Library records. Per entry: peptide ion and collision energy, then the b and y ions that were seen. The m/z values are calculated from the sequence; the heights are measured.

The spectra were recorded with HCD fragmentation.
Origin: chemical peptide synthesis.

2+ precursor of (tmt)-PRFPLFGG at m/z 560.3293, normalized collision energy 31
moz 133.061 | abundance 1600 | annotation y2
moz 280.129 | abundance 3701 | annotation y3
moz 364.226 | abundance 1100 | annotation b4 2+
moz 420.768 | abundance 4700 | annotation b5 2+
moz 483.324 | abundance 900 | annotation b2
moz 490.266 | abundance 1100 | annotation y5
moz 494.303 | abundance 10000 | annotation b6 2+
moz 522.813 | abundance 4600 | annotation b7 2+
moz 630.393 | abundance 1100 | annotation b3
moz 637.334 | abundance 400 | annotation y6
moz 840.529 | abundance 3701 | annotation b5
moz 987.598 | abundance 500 | annotation b6

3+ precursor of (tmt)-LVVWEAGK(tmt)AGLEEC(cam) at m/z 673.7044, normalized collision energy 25
moz 179.048 | abundance 7598 | annotation y1
moz 308.091 | abundance 2500 | annotation y2
moz 437.134 | abundance 1200 | annotation y3
moz 442.323 | abundance 600 | annotation b2
moz 541.391 | abundance 2700 | annotation b3
moz 582.300 | abundance 1700 | annotation y9 2+
moz 607.239 | abundance 900 | annotation y5
moz 671.418 | abundance 9302 | annotation b8 2+
moz 678.276 | abundance 1700 | annotation y6
moz 706.937 | abundance 6602 | annotation b9 2+
moz 727.470 | abundance 2300 | annotation b4
moz 735.448 | abundance 5200 | annotation b10 2+
moz 791.990 | abundance 7900 | annotation b11 2+
moz 856.513 | abundance 10000 | annotation b5
moz 921.032 | abundance 4700 | annotation b13 2+
moz 927.550 | abundance 700 | annotation b6
moz 1092.556 | abundance 900 | annotation y8
moz 1163.593 | abundance 500 | annotation y9

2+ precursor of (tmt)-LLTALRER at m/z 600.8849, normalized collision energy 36
moz 175.119 | abundance 10000 | annotation y1
moz 304.162 | abundance 1300 | annotation y2
moz 343.254 | abundance 4199 | annotation b1
moz 449.308 | abundance 2000 | annotation b6 2+
moz 456.338 | abundance 1700 | annotation b2
moz 513.829 | abundance 1500 | annotation b7 2+
moz 557.386 | abundance 900 | annotation b3
moz 573.347 | abundance 700 | annotation y4
moz 628.423 | abundance 2400 | annotation b4
moz 644.384 | abundance 400 | annotation y5
moz 741.507 | abundance 1500 | annotation b5
moz 745.432 | abundance 1200 | annotation y6
moz 858.516 | abundance 1600 | annotation y7
moz 897.608 | abundance 1200 | annotation b6
moz 1026.651 | abundance 4299 | annotation b7

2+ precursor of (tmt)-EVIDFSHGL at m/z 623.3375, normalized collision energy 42
moz 189.123 | abundance 200 | annotation y2
moz 326.182 | abundance 2400 | annotation y3
moz 359.213 | abundance 3701 | annotation b1
moz 413.214 | abundance 300 | annotation y4
moz 458.281 | abundance 4299 | annotation b2
moz 529.279 | abundance 100 | annotation b7 2+
moz 560.283 | abundance 100 | annotation y5
moz 571.365 | abundance 2000 | annotation b3
moz 686.392 | abundance 10000 | annotation b4
moz 833.461 | abundance 2300 | annotation b5
moz 920.493 | abundance 1801 | annotation b6

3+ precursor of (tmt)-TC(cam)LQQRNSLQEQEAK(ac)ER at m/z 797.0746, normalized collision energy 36
moz 175.119 | abundance 10000 | annotation y1
moz 304.162 | abundance 1200 | annotation y2
moz 331.218 | abundance 2000 | annotation b1
moz 474.267 | abundance 1300 | annotation y3
moz 491.249 | abundance 3601 | annotation b2
moz 508.779 | abundance 1500 | annotation b6 2+
moz 545.304 | abundance 5400 | annotation y4
moz 565.801 | abundance 1000 | annotation b7 2+
moz 604.333 | abundance 3701 | annotation b3
moz 609.317 | abundance 1500 | annotation b8 2+
moz 665.859 | abundance 2000 | annotation b9 2+
moz 729.888 | abundance 2500 | annotation b10 2+
moz 732.391 | abundance 3899 | annotation b4
moz 765.387 | abundance 1500 | annotation y12 2+
moz 794.409 | abundance 3301 | annotation b11 2+
moz 802.405 | abundance 3899 | annotation y6
moz 829.416 | abundance 700 | annotation y13 2+
moz 858.438 | abundance 2000 | annotation b12 2+
moz 860.450 | abundance 1500 | annotation b5
moz 893.446 | abundance 700 | annotation y14 2+
moz 922.960 | abundance 2700 | annotation b13 2+
moz 931.448 | abundance 3701 | annotation y7
moz 949.988 | abundance 1100 | annotation y15 2+
moz 958.478 | abundance 1801 | annotation b14 2+
moz 1059.506 | abundance 2700 | annotation y8
moz 1108.052 | abundance 2100 | annotation b16 2+
moz 1172.591 | abundance 1400 | annotation y9
moz 1259.623 | abundance 1300 | annotation y10
moz 1373.666 | abundance 900 | annotation y11

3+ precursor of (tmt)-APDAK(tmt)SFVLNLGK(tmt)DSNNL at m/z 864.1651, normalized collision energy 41
moz 132.102 | abundance 100 | annotation y1
moz 246.145 | abundance 200 | annotation y2
moz 301.207 | abundance 10000 | annotation b1
moz 398.260 | abundance 400 | annotation b2
moz 471.295 | abundance 1300 | annotation b5 2+
moz 513.287 | abundance 7202 | annotation b3
moz 514.811 | abundance 2800 | annotation b6 2+
moz 584.324 | abundance 900 | annotation b4
moz 588.345 | abundance 5000 | annotation b7 2+
moz 637.879 | abundance 3401 | annotation b8 2+
moz 694.421 | abundance 1700 | annotation b9 2+
moz 751.443 | abundance 2100 | annotation b10 2+
moz 807.985 | abundance 400 | annotation b11 2+
moz 836.495 | abundance 300 | annotation b12 2+
moz 919.505 | abundance 600 | annotation y6
moz 976.526 | abundance 2400 | annotation y7
moz 1028.614 | abundance 400 | annotation b6
moz 1039.604 | abundance 300 | annotation y15 2+
moz 1089.610 | abundance 1500 | annotation y8
moz 1145.644 | abundance 600 | annotation y17 2+
moz 1175.682 | abundance 700 | annotation b7
moz 1203.653 | abundance 1400 | annotation y9
moz 1274.751 | abundance 300 | annotation b8
moz 1316.737 | abundance 900 | annotation y10
moz 1501.878 | abundance 400 | annotation b10
moz 1562.874 | abundance 300 | annotation y12

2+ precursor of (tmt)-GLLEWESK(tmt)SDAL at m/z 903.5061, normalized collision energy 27
moz 287.192 | abundance 300 | annotation b1
moz 400.276 | abundance 900 | annotation b2
moz 513.360 | abundance 900 | annotation b3
moz 642.402 | abundance 1300 | annotation b4
moz 701.411 | abundance 1200 | annotation b8 2+
moz 744.927 | abundance 800 | annotation b9 2+
moz 762.456 | abundance 100 | annotation y5
moz 802.440 | abundance 10000 | annotation b10 2+
moz 828.482 | abundance 500 | annotation b5
moz 837.959 | abundance 2400 | annotation b11 2+
moz 849.488 | abundance 900 | annotation y6
moz 957.524 | abundance 600 | annotation b6
moz 978.531 | abundance 400 | annotation y7
moz 1044.556 | abundance 100 | annotation b7
moz 1164.610 | abundance 600 | annotation y8
moz 1293.652 | abundance 300 | annotation y9
moz 1406.736 | abundance 200 | annotation y10